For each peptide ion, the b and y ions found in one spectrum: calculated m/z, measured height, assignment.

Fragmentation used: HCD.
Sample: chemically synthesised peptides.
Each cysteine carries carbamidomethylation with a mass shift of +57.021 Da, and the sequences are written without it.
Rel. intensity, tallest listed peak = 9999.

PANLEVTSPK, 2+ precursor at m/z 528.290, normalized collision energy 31
147.113  681 "y1"
169.097  7568 "b2"
244.166  4704 "y2"
283.140  5639 "b3"
331.198  2296 "y3"
387.224  73 "y7++"
396.224  1645 "b4"
432.245  1949 "y4"
444.245  131 "y8++"
479.764  88 "y9++"
525.267  1495 "b5"
531.314  2905 "y5"
624.335  806 "b6"
660.356  5395 "y6"
725.383  375 "b7"
773.440  3278 "y7"
812.415  274 "b8"
887.483  9999 "y8"
958.520  6718 "y9"

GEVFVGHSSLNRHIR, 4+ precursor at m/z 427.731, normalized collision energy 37
175.119  4314 "y1"
187.071  3774 "b2"
286.140  493 "b3"
288.203  556 "y2"
373.876  1958 "y9+++"
392.883  1117 "y10+++"
425.262  1117 "y3"
425.906  521 "y11+++"
448.265  1037 "y7++"
491.781  4480 "y8++"
560.310  1618 "y9++"
588.821  9999 "y10++"
638.355  4619 "y11++"
711.889  1186 "y12++"

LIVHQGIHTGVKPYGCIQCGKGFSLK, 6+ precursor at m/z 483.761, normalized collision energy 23
147.113  4533 "y1"
227.175  9999 "b2"
232.155  2759 "b4++"
260.197  641 "y2"
300.180  929 "b8+++"
347.229  664 "y3"
368.721  1040 "y7++"
379.874  632 "y10+++"
448.737  7655 "y8++"
449.767  2539 "b8++"
452.225  1584 "y12+++"
512.766  3864 "y9++"
538.930  1688 "y14+++"
551.319  2644 "y5"
569.308  3530 "y10++"
581.629  2134 "y15+++"
587.647  5380 "b16+++"
625.342  3088 "b17+++"
633.659  2976 "y17+++"
667.341  4685 "y18+++"
677.834  1337 "y12++"
807.892  1634 "y14++"

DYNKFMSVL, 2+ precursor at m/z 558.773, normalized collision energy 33
132.102  9999 "y1"
231.170  1305 "y2"
279.098  655 "b2"
393.140  473 "b3"
521.235  635 "b4"
668.304  678 "b5"
724.406  247 "y6"
799.344  563 "b6"
838.449  543 "y7"
886.376  1190 "b7"

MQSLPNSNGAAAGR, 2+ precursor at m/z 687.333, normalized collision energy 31
175.119  103 "y1"
232.140  214 "y2"
260.106  2220 "b2"
303.178  140 "y3"
347.138  1986 "b3"
374.215  171 "y4"
445.252  93 "y5"
457.726  903 "y10++"
460.222  155 "b4"
502.273  296 "y6"
514.268  224 "y11++"
616.316  311 "y7"
703.348  427 "y8"
817.391  423 "y9"
914.444  9999 "y10"
1027.528  565 "y11"
1114.560  2484 "y12"

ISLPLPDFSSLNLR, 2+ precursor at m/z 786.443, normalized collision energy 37
175.119  779 "y1"
201.123  987 "b2"
288.203  328 "y2"
314.207  167 "b3"
402.246  270 "y3"
411.260  491 "b4"
515.330  290 "y4"
524.775  1593 "y9++"
581.317  94 "y10++"
602.362  806 "y5"
689.394  1274 "y6"
836.462  5097 "y7"
951.489  2053 "y8"
1048.542  9999 "y9"
1161.626  774 "y10"
1258.679  4340 "y11"
1371.763  170 "y12"
1458.795  168 "y13"

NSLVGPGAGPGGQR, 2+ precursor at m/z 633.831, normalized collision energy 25
175.119  94 "y1"
202.082  1046 "b2"
303.178  26 "y2"
315.166  5097 "b3"
360.199  63 "y3"
398.707  893 "y9++"
414.235  2015 "b4"
427.217  1223 "y10++"
471.256  657 "b5"
476.752  852 "y11++"
514.273  513 "y5"
533.294  886 "y12++"
568.309  22 "b6"
571.295  1561 "y6"
576.810  149 "y13++"
625.330  417 "b7"
642.332  326 "y7"
696.367  286 "b8"
699.353  209 "y8"
753.389  107 "b9"
796.406  4150 "y9"
853.427  9999 "y10"
952.496  3359 "y11"
1065.580  271 "y12"
1092.543  28 "b13"

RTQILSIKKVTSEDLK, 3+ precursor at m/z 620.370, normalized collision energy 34
147.113  9999 "y1"
260.197  9862 "y2"
350.211  676 "b6++"
375.224  1126 "y3"
386.215  1478 "b3"
460.258  733 "y8++"
499.299  3078 "b4"
504.266  489 "y4"
524.306  804 "y9++"
534.848  1356 "b9++"
584.382  2690 "b10++"
591.298  2365 "y5"
612.383  2639 "b5"
692.346  4860 "y6"
699.415  4895 "b6"
742.943  593 "b13++"
791.415  6171 "y7"
800.457  4160 "b14++"
812.499  5400 "b7"
856.999  816 "b15++"
919.509  3774 "y8"
940.594  4819 "b8"
1047.604  1339 "y9"

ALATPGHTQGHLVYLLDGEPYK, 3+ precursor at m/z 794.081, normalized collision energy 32
147.113  3532 "y1"
185.128  9999 "b2"
256.166  4321 "b3"
310.176  1872 "y2"
357.213  2700 "b4"
407.229  8461 "y3"
536.270  3176 "b11++"
536.271  3176 "y4"
592.812  1498 "b12++"
593.293  5698 "y5"
642.346  1051 "b13++"
708.320  1719 "y6"
723.878  1577 "b14++"
723.885  1577 "y12++"
821.404  3154 "y7"
894.476  1522 "b17++"
934.474  2944 "b10"
934.488  2944 "y8"
935.478  2096 "y16++"
963.989  770 "y17++"
1012.515  7616 "y18++"
1063.039  1276 "y19++"
1097.551  4799 "y9"
1098.558  4082 "y20++"
1196.620  2968 "y10"
1309.704  1110 "y11"

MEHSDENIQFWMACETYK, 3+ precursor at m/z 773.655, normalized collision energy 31
147.113  986 "y1"
261.090  217 "b2"
310.176  1503 "y2"
365.129  222 "b6++"
398.149  1321 "b3"
411.224  1732 "y3"
422.151  1100 "b7++"
478.693  1055 "b8++"
485.181  829 "b4"
540.266  1418 "y4"
542.722  476 "b9++"
600.208  1163 "b5"
616.256  452 "b10++"
700.297  3171 "y5"
709.296  370 "b11++"
729.251  1841 "b6"
771.334  7475 "y6"
843.294  9999 "b7"
902.375  7397 "y7"
956.378  4189 "b8"
1084.436  3091 "b9"
1088.454  5107 "y8"
1231.505  2031 "b10"
1235.522  3608 "y9"
1363.581  406 "y10"

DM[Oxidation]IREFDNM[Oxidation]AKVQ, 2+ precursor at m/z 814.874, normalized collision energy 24
147.076  318 "y1"
246.145  620 "y2"
263.070  139 "b2"
374.240  734 "y3"
445.277  233 "y4"
519.221  242 "b8++"
592.739  1020 "b9++"
628.258  573 "b10++"
661.297  186 "b5"
692.305  1330 "b11++"
706.355  1001 "y6"
741.839  9999 "b12++"
757.361  1501 "y12++"
808.366  162 "b6"
821.382  140 "y7"
923.393  1284 "b7"
1037.436  225 "b8"
1184.471  525 "b9"
1255.508  1461 "b10"

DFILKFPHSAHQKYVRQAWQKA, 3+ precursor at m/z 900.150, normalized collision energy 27
218.150  2002 "y2"
263.103  3940 "b2"
376.187  6498 "b3"
489.271  1889 "b4"
617.366  543 "b5"
764.434  2363 "b6"
771.918  854 "y12++"
775.417  2802 "b13++"
807.437  375 "y13++"
850.953  880 "y14++"
861.487  428 "b7"
887.485  438 "y7"
919.482  1415 "y15++"
968.008  9999 "y16++"
986.553  449 "y8"
1041.543  8163 "y17++"
1105.590  4321 "y18++"
1162.132  2854 "y19++"
1177.121  685 "b19++"
1241.151  1379 "b20++"